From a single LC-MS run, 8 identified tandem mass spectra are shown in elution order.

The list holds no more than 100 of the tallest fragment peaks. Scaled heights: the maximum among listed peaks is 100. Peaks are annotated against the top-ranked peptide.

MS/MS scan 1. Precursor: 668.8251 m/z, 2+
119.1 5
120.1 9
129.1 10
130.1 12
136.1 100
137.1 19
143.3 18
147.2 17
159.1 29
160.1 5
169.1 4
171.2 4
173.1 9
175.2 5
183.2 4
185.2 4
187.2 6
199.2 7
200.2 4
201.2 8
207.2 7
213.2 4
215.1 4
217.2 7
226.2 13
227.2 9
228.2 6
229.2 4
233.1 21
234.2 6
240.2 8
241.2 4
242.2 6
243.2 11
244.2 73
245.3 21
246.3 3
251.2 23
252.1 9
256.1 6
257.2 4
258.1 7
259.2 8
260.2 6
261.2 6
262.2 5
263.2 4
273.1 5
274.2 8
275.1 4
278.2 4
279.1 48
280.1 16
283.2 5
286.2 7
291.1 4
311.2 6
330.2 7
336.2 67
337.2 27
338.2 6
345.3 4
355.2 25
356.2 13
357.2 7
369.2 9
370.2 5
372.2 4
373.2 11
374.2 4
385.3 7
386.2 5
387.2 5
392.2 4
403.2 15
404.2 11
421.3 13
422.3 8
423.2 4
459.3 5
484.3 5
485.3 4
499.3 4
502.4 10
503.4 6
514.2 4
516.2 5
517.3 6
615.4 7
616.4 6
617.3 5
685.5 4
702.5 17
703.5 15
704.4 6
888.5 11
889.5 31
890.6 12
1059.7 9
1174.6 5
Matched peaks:
129.1 y1-H2O
130.1 y1-NH3
147.2 y1
159.1 immonium W
226.2 y2-H2O
244.2 y2
251.2 a2
261.2 b2-H2O
279.1 b2
336.2 b3
355.2 y3-H2O
373.2 y3
421.3 a4
484.3 y4-H2O
502.4 y4
615.4 y5
685.5 y6-NH3
702.5 y6
888.5 y7
ID: YDGIWSIEEPK (confident, 99%)

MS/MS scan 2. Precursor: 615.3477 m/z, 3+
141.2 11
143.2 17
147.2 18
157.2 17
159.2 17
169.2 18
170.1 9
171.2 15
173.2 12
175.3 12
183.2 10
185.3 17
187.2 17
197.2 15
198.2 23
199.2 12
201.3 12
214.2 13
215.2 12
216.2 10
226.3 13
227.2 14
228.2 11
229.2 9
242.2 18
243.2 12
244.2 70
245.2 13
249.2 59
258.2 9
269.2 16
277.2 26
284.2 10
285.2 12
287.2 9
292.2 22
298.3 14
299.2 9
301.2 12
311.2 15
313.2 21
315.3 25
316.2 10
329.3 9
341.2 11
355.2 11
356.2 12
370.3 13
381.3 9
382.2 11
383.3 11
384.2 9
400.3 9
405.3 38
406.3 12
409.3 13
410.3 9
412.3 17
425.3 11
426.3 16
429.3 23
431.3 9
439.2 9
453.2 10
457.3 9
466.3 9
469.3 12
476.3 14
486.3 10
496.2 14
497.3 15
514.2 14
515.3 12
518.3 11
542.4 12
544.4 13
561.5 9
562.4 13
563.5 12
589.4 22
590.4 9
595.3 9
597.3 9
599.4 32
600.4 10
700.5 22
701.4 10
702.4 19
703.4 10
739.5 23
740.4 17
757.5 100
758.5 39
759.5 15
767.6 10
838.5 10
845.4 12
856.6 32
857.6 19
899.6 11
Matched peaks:
147.2 y1
227.2 y2-NH3
244.2 y2
249.2 a2
277.2 b2
298.3 y3-NH3
315.3 y3
405.3 b3
406.3 b3 13C
412.3 y4-NH3
429.3 y4
518.3 b4
542.4 y5
544.4 b11 2+
589.4 b5
590.4 b5 13C
599.4 y6
600.4 y6 13C
700.5 y7
701.4 y7 13C
702.4 b6
703.4 b6 13C
739.5 y8-H2O
757.5 y8
758.5 y8 13C
856.6 y9
857.6 y9 13C
ID: LYQLALGGTAVGTGLNAPK (confident, 99%)

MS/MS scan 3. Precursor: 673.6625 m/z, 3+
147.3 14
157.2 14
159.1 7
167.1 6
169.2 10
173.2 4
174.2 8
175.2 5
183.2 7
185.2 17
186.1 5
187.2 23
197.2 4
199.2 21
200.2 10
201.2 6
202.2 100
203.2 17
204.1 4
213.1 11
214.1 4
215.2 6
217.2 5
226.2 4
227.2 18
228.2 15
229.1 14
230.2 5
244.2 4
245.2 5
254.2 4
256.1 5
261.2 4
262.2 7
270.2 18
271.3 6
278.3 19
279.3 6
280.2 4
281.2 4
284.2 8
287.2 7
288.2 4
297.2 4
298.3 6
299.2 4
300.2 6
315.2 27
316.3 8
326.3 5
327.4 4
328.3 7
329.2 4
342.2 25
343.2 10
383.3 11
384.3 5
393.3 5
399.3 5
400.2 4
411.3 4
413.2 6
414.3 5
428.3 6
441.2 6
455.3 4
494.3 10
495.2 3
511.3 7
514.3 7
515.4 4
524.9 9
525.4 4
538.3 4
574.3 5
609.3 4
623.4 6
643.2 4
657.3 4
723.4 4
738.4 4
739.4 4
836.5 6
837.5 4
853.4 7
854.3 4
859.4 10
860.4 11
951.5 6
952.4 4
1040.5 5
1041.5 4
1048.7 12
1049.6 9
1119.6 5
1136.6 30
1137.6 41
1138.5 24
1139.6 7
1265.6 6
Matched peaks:
147.3 y1
159.1 immonium W
174.2 a2
185.2 b2-NH3
202.2 b2
261.2 y2-NH3
278.3 y2
297.2 b3-H2O
298.3 b3-NH3
315.2 b3
393.3 y3
411.3 b4-NH3
428.3 b4
494.3 y4
495.2 y4 13C
623.4 y5
738.4 y6
853.4 y7
854.3 y7 13C
1136.6 y9
ID: SNIILDVKPWDDETDMK (confident, 99%)

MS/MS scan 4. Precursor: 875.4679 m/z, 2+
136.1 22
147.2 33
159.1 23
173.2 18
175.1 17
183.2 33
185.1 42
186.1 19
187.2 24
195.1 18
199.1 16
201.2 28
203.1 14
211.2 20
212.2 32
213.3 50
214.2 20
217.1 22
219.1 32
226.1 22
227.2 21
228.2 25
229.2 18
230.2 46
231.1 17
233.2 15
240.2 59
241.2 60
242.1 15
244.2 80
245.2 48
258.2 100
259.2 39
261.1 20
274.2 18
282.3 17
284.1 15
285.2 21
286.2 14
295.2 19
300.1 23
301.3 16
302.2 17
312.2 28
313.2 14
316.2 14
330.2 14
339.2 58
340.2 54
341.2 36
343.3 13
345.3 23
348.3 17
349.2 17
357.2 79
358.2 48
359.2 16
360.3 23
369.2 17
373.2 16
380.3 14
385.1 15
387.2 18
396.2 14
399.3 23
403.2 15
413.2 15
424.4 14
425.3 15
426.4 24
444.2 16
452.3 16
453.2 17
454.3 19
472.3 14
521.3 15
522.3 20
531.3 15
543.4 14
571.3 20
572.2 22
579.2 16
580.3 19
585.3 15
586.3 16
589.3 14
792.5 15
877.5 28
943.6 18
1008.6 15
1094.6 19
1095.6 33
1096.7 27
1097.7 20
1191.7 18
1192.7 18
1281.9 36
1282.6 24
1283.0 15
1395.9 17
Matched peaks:
147.2 y1
226.1 y2-H2O
230.2 a2
240.2 b2-H2O
241.2 b2-NH3
244.2 y2
258.2 b2
339.2 b3-H2O
345.3 y3
357.2 b3
452.3 b4-H2O
453.2 b4-NH3
579.2 y5
1094.6 y10
ID: QEVISVSSEVLFSTPK (fairly confident, 90%)

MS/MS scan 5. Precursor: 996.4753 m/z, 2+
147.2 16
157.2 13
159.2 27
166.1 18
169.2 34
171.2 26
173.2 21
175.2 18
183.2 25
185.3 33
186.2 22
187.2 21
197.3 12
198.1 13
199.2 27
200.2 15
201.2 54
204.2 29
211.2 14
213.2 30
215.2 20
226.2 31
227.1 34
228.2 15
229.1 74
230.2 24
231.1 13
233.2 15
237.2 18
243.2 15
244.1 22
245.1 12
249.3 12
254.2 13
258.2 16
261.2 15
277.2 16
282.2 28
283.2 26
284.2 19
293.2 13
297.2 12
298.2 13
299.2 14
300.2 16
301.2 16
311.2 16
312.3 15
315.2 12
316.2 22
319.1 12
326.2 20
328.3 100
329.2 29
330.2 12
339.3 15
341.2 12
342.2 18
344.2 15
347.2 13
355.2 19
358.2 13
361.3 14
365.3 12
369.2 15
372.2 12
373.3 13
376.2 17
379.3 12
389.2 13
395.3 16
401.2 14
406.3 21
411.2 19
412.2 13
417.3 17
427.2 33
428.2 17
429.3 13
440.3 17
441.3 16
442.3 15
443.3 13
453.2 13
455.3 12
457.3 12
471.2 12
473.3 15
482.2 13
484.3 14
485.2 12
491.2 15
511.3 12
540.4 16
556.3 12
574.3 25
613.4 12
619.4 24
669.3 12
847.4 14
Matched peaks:
147.2 y1
201.2 a2
204.2 y2
211.2 b2-H2O
229.1 b2
300.2 a3
301.2 y3-H2O
319.1 y3
328.3 b3
358.2 y4-H2O
376.2 y4
427.2 b4
540.4 b5
619.4 y6
847.4 y8
ID: DIVVLETMEDIDKDGDGK (confident, 99%)

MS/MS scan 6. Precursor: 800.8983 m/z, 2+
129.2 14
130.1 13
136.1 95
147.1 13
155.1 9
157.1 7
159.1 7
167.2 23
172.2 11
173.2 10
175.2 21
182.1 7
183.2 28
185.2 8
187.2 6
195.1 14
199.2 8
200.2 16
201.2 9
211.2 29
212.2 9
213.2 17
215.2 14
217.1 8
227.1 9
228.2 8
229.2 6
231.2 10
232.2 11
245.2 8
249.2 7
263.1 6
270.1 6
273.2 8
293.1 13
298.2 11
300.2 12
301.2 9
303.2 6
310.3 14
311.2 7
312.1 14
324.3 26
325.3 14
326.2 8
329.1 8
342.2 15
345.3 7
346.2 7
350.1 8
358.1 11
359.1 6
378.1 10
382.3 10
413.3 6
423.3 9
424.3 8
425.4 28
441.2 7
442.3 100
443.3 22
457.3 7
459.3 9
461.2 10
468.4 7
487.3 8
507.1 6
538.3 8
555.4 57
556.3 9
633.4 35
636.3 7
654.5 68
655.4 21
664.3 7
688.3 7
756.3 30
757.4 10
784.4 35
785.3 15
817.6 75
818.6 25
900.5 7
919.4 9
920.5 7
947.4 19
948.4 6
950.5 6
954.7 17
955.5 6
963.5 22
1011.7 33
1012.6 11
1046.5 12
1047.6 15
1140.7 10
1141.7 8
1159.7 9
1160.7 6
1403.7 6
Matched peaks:
136.1 immonium Y
157.1 y1-H2O
159.1 immonium W
175.2 y1
215.2 y2-NH3
232.2 y2
270.1 a2
298.2 b2
345.3 y3
442.3 y4
443.3 y4 13C
461.2 b3
555.4 y5
556.3 y5 13C
654.5 y6
655.4 y6 13C
756.3 a6
784.4 b6
785.3 b6 13C
817.6 y7
818.6 y7 13C
947.4 b7
948.4 b7 13C
954.7 y8
955.5 y8 13C
1011.7 y9
1012.6 y9 13C
1046.5 b8
1140.7 y10
1159.7 b9
1160.7 b9 13C
ID: (-17.03)-QWYEGHYVLPLGR (confident, 99%)

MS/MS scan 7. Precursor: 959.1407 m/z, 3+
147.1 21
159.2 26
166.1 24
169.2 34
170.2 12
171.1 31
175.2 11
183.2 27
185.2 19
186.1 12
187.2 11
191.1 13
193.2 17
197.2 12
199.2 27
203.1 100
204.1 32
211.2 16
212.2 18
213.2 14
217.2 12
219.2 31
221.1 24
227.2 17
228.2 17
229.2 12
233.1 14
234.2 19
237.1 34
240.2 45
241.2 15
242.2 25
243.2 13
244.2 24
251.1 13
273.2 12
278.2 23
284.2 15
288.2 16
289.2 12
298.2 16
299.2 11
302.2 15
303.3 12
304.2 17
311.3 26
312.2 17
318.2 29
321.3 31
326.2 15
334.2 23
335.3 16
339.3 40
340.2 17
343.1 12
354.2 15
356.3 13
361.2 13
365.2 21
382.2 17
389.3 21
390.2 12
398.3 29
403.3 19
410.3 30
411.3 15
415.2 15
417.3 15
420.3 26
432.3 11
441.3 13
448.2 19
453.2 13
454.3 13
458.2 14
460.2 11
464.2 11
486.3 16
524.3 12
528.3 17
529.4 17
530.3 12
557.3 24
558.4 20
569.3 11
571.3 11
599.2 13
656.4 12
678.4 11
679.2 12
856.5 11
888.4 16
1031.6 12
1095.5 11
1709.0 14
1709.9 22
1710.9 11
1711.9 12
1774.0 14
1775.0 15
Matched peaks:
147.1 y1
159.2 immonium W
171.1 b2
217.2 y2-NH3
234.2 y2
304.2 y3-NH3
321.3 y3
334.2 b3
403.3 y4-NH3
420.3 y4
448.2 b4
528.3 b5-NH3
599.2 b6-NH3
1095.5 y10
ID: IGYNPAAVAFVPISGWHGDNM(+15.99)LEVSSK (fairly confident, 90%)

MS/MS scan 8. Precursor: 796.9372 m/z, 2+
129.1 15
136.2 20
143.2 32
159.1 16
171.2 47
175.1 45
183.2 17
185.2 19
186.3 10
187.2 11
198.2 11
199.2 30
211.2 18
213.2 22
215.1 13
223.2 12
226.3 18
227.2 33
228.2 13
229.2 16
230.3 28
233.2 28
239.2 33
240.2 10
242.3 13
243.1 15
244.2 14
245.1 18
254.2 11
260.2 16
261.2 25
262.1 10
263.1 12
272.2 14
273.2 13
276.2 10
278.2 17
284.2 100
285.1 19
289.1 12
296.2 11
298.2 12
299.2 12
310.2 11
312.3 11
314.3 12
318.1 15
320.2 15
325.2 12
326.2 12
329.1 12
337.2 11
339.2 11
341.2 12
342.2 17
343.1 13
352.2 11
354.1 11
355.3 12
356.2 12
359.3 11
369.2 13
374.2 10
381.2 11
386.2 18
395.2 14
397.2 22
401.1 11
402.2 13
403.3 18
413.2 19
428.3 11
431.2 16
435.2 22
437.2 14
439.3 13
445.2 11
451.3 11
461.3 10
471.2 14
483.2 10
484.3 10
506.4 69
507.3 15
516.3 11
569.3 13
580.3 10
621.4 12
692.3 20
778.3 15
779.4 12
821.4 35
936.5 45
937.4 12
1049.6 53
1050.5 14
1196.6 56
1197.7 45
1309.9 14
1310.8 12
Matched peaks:
143.2 a2
171.2 b2
175.1 y1
284.2 b3
369.2 a4
397.2 b4
435.2 y3
506.4 y4
507.3 y4 13C
516.3 a5 or y9-H2O 2+
621.4 y5
692.3 y6
821.4 y7
936.5 y8
937.4 y8 13C
1049.6 y9
1050.5 y9 13C
1196.6 y10
1197.7 y10 13C
1309.9 y11
1310.8 y11 13C
ID: GLLLFIDEADAFLR (confident, 99%)

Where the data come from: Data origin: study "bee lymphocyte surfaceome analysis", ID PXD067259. Sample from Apis mellifera. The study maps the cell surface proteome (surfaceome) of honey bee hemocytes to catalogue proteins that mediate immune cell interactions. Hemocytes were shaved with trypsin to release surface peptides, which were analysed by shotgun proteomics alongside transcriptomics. Hemolymph hemocytes pelleted, washed with EDTA-DPBS or EDTA-ABC, cell-surface shaving with trypsin 1 h at 37°C, supernatant further digested 16 h, Omix tip cleanup; nano LC (uPAC column) on Orbitrap Exploris 240, 60 min DDA shotgun. Recorded for this sample: material: hemocytes; extract: cell-surface tryptic shaving peptides. The digestion used trypsin. Spectra were recorded on Orbitrap Exploris 240 using HCD fragmentation. Fragment tolerance: 0.5 m/z.